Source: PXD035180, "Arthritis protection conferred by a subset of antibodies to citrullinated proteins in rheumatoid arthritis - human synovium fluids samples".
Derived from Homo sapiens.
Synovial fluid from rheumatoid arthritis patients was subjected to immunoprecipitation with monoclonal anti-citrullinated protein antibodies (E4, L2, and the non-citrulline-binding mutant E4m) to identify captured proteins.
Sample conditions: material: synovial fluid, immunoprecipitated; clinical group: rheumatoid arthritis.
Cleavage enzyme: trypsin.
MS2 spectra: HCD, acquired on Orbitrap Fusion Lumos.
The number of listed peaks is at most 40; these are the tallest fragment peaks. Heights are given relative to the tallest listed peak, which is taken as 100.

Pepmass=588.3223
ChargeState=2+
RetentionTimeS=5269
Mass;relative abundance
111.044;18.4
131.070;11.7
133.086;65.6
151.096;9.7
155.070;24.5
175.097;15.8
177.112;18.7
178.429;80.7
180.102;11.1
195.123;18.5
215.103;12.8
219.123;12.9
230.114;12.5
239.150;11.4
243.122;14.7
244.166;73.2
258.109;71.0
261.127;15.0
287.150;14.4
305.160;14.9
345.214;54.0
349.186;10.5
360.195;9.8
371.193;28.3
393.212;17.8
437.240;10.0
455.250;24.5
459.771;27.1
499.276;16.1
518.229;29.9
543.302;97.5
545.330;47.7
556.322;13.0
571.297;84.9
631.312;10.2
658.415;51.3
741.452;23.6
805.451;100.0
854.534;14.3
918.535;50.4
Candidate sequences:
1. (+43.01)-DVLM(+15.99)ISLTPK (0.70)
2. another sequence or form (0.30)
Fragment ions:
- 244.166: y2
- 345.214: y3
- 545.330: y5
- 658.415: y6
- 805.451: y7
- 918.535: y8
- 459.771: y8^2+
- 258.109: b2
- 371.193: b3
- 518.229: b4
- 631.312: b5
- 741.452: y7-64
- 854.534: y8-64
- 230.114: a2
- 556.322: precursor-64^2+
- 261.127: internal-LM(+15.99)
- 360.195: internal-VLM(+15.99)